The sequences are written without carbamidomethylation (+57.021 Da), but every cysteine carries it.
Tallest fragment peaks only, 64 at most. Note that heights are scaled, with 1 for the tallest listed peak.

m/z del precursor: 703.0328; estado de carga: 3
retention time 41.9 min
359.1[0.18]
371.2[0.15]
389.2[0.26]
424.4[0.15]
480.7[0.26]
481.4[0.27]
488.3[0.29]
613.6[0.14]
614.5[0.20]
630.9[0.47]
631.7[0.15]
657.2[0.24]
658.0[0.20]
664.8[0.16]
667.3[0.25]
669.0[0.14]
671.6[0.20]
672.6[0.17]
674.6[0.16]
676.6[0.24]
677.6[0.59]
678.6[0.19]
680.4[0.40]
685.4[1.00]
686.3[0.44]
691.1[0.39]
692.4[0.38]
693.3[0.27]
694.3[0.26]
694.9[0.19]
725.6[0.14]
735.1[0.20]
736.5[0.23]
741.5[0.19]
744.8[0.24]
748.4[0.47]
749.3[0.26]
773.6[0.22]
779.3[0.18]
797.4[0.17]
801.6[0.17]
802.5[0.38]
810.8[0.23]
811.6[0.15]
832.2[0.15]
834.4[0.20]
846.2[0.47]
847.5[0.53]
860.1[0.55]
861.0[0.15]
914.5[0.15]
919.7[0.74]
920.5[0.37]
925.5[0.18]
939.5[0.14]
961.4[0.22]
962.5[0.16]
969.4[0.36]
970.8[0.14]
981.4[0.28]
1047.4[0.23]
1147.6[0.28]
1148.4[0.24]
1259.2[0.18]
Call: GLVFSGMSPDGVLVEMVELK
Confidence: confident
Runners-up: n/a
Elemental formula: C94H155N21O29S2
Theoretical neutral mass: 2106.0741 Da
Precursor error: +1.2 ppm
Explained intensity: 41%
Bond coverage: 12 of 19
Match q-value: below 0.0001
Protein: CTP synthase (pyrG, A0AAC9QYV7)
Organism: Eubacterium limosum
Stretches of unproven order: G1-L2, G6-M7, P9-V12, E18-K20
Annotation: y3 +ELK 389.2, y4 +V 488.3, y6 +EM 748.4, y7 +V 847.5, y7^2+ 424.4, y12^2+ 664.8, y15^2+ +GMS 802.5, y16^2+ +S 846.2, y17^2+ +F 919.7, y18^2+ +V 969.4, b7 692.4, b8 +S 779.3, b12 1147.6, b13^2+ +L 630.9, b14^2+ +V 680.4, b15^2+ +E 744.8, b17^2+ +MV 860.1, b14-H2O^2+ 671.6, b16-H2O^2+ 801.6, y6 M+1 749.3, b12 M+1 1148.4

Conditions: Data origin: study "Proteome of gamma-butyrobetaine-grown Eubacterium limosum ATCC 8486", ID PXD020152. The sample is from Eubacterium limosum. Sample conditions: strain: ATCC 8486; genome: CP019962.1; material: cells; treatment: gamma-butyrobetaine as growth substrate; dose: 50 mM; medium: defined anaerobic low salt medium. The sample was digested using trypsin. Spectra from Orbitrap Fusion. MS2 resolution: low (0.5 m/z tolerance).